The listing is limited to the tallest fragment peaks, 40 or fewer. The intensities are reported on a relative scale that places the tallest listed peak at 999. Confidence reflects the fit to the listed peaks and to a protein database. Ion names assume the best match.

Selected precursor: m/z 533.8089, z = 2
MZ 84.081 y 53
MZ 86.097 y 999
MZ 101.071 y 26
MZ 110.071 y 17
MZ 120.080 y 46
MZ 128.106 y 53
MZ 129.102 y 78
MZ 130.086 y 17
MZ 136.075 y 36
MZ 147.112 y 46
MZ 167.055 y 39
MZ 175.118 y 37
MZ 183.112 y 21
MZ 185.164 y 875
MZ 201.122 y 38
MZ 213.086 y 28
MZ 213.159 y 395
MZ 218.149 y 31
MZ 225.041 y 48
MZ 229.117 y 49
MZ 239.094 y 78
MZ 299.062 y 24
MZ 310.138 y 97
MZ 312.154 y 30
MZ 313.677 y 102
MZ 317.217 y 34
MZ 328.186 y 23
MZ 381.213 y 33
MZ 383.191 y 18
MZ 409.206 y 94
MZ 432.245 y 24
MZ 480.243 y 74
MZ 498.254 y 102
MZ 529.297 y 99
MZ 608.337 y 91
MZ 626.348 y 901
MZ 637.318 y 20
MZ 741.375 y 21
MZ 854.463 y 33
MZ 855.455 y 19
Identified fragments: {"y1 +K": 147.112, "y2 +A": 218.149, "y3 +V": 317.217, "y4 +D": 432.245, "y5 +P": 529.297, "y6 +P": 626.348, "y6(2+)": 313.677, "y7 +D": 741.375, "y8 +L": 854.463, "b2 +IV": 213.159, "y1-H2O": 129.102, "y1-NH3": 130.086, "y2-NH3": 201.122, "y6-H2O": 608.337, "a2": 185.164, "DP internal": 213.086, "LD internal": 229.117, "DPP internal": 310.138, "PDV internal": 312.154, "VLD internal": 328.186, "PDVA internal": 383.191, "PPDV internal": 409.206, "PPDVA internal": 480.243, "imm K-NH3": 84.081, "imm L/I": 86.097}
Potential peptides:
#1 IVLDPPDVAK - near certain, 99%
PTMs: none | Elemental formula: C49H83N11O15 | Monoisotopic mass: 1065.6070 Da | Share of listed intensity explained: 88% | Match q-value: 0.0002 | Protein: Sulfopyruvate decarboxylase, beta subunit (comE, A0A0K2G7V5) | Neutral mass: 1065.603 Da | Order taken from the database: I1-V2

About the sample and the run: Species of origin: Nitrospira moscoviensis. Conditions of this sample: run type: fraction series; strain: M-1; genome: NZ_CP011801.1; material: cells; medium: NOB mineral salts medium with nitrite; setting: membrane bioreactor, steady state; extract: soluble protein fraction, high pH reversed-phase fractionated; fraction: high pH fraction 3. The peptides result from digestion with trypsin. The instrument used was Q Exactive.